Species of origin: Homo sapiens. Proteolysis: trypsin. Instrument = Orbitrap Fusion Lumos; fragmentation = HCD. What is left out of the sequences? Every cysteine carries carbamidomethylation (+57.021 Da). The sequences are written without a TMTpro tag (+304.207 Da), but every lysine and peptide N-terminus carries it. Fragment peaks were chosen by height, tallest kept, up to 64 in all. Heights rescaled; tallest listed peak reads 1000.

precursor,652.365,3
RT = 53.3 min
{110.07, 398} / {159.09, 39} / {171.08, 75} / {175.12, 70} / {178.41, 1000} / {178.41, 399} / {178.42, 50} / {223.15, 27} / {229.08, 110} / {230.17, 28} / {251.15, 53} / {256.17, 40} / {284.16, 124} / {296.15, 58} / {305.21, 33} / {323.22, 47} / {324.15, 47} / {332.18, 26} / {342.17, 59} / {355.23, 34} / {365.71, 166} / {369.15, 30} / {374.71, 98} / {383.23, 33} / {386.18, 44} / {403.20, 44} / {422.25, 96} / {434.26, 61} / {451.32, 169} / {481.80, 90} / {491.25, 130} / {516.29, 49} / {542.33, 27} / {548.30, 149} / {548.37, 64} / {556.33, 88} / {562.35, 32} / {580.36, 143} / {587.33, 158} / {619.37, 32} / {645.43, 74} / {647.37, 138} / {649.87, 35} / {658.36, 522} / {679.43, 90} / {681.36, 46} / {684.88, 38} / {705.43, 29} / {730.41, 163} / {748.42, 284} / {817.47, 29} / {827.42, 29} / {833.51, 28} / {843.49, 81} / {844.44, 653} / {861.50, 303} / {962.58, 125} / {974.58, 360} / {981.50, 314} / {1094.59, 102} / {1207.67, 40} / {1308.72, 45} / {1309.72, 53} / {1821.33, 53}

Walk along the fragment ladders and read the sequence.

Neutral mass 1954.073 Da (precursor m/z 652.365, 3+).

y series from the C-terminal end, starting value H2O + H+ (19.018):
y1 175.12: +156.10 = R
y3 403.20: +228.08 = a gap consistent with M + P, or N + N
y4 516.29: +113.09 = L/I
y5 587.33: +71.04 = A
y6 658.36: +71.03 = A
y7 844.44: +186.08 = W
y8 981.50: +137.06 = H
y9 1094.59: +113.09 = L/I
y10 1207.67: +113.08 = L/I
y11 1308.72: +101.05 = T
Intact peptide (MH+) less the final y ion: 646.36 = a stretch that the mass alone does not identify

Here is the b series, read from the N-terminus and starting from a proton (1.007):
b1 434.26: +433.25 = E with the terminal +304.21
b2 548.30: +114.04 = N
b3 647.37: +99.07 = V
b4 748.42: +101.05 = T
b5 861.50: +113.08 = L/I
b6 974.58: +113.08 = L/I

So far the sequence reads ENVTLLHWAAL[gap 228.08]R, with masses in place of the unread parts. L = Leu or Ile.

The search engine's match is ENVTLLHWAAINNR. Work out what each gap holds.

The gap of 228.08 is NN, calculated 228.086.
The whole peptide comes to 1954.071 Da, against 1954.073 measured.

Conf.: 99%
Peak annotations:
* 175.12 = y1
* 403.20 = y3
* 516.29 = y4
* 587.33 = y5
* 658.36 = y6
* 844.44 = y7
* 981.50 = y8
* 491.25 = y8(2+)
* 1094.59 = y9
* 1207.67 = y10
* 1308.72 = y11
* 434.26 = b1
* 548.30 = b2
* 647.37 = b3
* 748.42 = b4
* 861.50 = b5
* 974.58 = b6
* 556.33 = b7(2+)
* 684.88 = b9(2+)
* 386.18 = y3-17
* 827.42 = y7-17
* 730.41 = b4-18
* 843.49 = b5-18
* 619.37 = a3
* 833.51 = a5
* 223.15 = internal-LH-28
* 251.15 = internal-LH
* 256.17 = internal-AAI
* 296.15 = internal-HW-28
* 324.15 = internal-HW
* 110.07 = immonium H
* 159.09 = immonium W
* 305.21 = tag ion
* 1309.72 = y11 13C